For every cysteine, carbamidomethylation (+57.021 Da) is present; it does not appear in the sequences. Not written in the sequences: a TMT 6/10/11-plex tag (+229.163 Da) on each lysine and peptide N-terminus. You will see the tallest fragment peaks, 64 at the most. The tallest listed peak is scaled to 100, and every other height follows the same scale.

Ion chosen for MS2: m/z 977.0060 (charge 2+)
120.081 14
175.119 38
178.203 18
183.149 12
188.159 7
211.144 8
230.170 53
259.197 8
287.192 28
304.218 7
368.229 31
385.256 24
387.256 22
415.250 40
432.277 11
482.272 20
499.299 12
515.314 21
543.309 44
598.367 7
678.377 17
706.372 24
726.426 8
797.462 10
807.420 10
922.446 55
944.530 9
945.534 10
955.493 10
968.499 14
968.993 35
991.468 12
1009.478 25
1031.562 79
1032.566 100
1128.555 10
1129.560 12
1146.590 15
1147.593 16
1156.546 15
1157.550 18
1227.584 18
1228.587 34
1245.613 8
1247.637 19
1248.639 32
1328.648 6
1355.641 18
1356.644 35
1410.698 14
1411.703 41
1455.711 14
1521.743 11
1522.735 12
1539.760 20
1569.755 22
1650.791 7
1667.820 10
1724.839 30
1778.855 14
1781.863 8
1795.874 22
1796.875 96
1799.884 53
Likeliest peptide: GQQYTDSFAQVNPLR - 99%
Modifications: only the fixed ones | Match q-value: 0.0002 | Order taken from the database: P13-L14
Fragment ions:
imm F	120.08
y1	175.12
int(PL-CO)	183.15
int(PL)	211.14
whole tag	230.17
a1	259.20
b1	287.19
y3-NH3	368.23
y3	385.26
a2	387.26
b2	415.25
y4-NH3	482.27
y4	499.30
a3	515.31
b3	543.31
y5	598.37
a4	678.38
b4	706.37
y6	726.43
y7	797.46
b5	807.42
b6	922.45
y8	944.53
y8 M+1	945.53
precursor-NH3++	968.50
b7-H2O	991.47
b7	1009.48
y9	1031.56
y9 M+1	1032.57
a8	1128.56
y10-NH3	1129.56
y10	1146.59
y10 M+1	1147.59
b8	1156.55
b8 M+1	1157.55
b9	1227.58
y11	1247.64
b10	1355.64
y12	1410.70
y13-NH3	1521.74
y13-NH3 M+1	1522.74

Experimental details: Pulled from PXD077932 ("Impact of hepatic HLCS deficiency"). The origin of the sample is Mus musculus. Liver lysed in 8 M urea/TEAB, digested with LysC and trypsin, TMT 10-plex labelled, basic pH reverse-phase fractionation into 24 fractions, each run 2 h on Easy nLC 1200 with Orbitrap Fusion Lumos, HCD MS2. Recorded for this sample: run type: fraction series; material: liver; genotype: Hlcs floxed; time: 24 h fasted; tmt mix: eGFP-injected control and iCre-injected Hlcs liver knockout; fraction: 1. The sample was digested using trypsin. Measured on Orbitrap Fusion Lumos (HCD).